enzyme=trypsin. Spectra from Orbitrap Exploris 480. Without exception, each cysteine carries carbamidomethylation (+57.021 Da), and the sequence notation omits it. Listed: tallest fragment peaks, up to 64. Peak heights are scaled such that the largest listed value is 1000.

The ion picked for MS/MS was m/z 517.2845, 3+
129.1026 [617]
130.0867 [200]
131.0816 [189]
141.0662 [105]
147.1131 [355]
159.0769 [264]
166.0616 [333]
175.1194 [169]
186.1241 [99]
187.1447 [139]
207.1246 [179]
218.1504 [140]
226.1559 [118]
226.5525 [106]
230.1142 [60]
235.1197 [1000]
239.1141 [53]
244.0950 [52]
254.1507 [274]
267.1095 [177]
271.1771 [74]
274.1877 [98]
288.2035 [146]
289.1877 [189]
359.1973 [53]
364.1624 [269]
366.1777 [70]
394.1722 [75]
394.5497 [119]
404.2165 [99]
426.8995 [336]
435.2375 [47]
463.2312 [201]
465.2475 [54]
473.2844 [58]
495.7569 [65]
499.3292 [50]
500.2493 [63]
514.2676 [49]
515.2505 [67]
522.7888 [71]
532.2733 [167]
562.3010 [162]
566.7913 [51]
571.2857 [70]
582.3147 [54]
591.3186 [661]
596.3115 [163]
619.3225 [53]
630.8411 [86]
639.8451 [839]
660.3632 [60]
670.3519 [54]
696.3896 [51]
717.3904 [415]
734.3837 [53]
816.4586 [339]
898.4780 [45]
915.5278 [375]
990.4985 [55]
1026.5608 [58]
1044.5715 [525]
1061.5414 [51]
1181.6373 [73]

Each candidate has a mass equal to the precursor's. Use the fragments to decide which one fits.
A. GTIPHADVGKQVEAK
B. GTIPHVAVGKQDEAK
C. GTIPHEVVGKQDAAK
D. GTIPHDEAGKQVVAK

C
Matched b and y ions: 9 for A, 9 for B, 18 for C and 9 for D.

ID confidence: confident
Fragment ions: 235.1197 [int PH], 639.8451 [y12²⁺], 591.3186 [y11²⁺], 129.1026 [y1-H2O], 1044.5715 [y10], 717.3904 [y7], 915.5278 [y9], 147.1131 [y1], 816.4586 [y8], 426.8995 [y12³⁺], 254.1507 [b3-H2O], 364.1624 [int PHE], 159.0769 [b2], 463.2312 [int PHEV], 130.0867 [y1-NH3], 289.1877 [y3], 131.0816 [a2], 207.1246 [int PH-CO], 267.1095 [int HE], 532.2733 [y5], 562.3010 [int PHEVV], 218.1504 [y2], 141.0662 [b2-H2O], 404.2165 [y4], 186.1241 [int GK], 630.8411 [y12-H2O²⁺], 271.1771 [y3-H2O], 1181.6373 [y11], 522.7888 [y10²⁺], 366.1777 [int HEV], 515.2505 [y5-NH3], 660.3632 [y6], 1026.5608 [y10-H2O], 465.2475 [int HEVV], 582.3147 [y11-H2O²⁺], 619.3225 [int PHEVVG], 359.1973 [y7²⁺], 239.1141 [int HE-CO], 734.3837 [b7], 244.0950 [int QD], 696.3896 [y13²⁺], 514.2676 [y5-H2O]